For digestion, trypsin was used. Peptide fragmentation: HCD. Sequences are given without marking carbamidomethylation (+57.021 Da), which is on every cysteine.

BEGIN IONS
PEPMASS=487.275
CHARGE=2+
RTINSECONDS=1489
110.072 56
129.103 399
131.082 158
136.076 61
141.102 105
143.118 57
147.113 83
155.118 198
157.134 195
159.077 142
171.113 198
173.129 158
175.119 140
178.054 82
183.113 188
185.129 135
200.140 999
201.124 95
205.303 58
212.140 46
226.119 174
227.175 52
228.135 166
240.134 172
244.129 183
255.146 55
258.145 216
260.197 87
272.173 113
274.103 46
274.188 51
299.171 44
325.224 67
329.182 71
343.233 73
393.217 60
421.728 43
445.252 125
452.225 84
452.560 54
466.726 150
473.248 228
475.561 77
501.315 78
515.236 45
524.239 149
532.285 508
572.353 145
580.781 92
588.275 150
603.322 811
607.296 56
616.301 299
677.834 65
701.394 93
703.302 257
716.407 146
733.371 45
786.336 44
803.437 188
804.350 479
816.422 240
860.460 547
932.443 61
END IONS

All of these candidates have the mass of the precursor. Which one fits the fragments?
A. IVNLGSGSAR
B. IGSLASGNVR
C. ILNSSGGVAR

B, that is, IGSLASGNVR. Matched b and y fragment ions: 2 for A, 10 for B and 3 for C.

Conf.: 99%
Identified fragments: y1 175.12, y2 274.19, y4 445.25, y5 532.29, y6 603.32, y7 716.41, y8 803.44, y9 860.46, b2 171.11, b3 258.15, y8-H2O^2+ 393.22, y9-H2O^2+ 421.73, b3-H2O 240.13, a2 143.12, internal GSLA 329.18
Likely interfering peptide: NIALDKTDDSNPR, 3+, precursor 486.91. Ions: b2 228.14, y2 272.17, b3 299.17, y4 473.25, y5 588.28, y6 703.30, y7 804.35, y8 932.44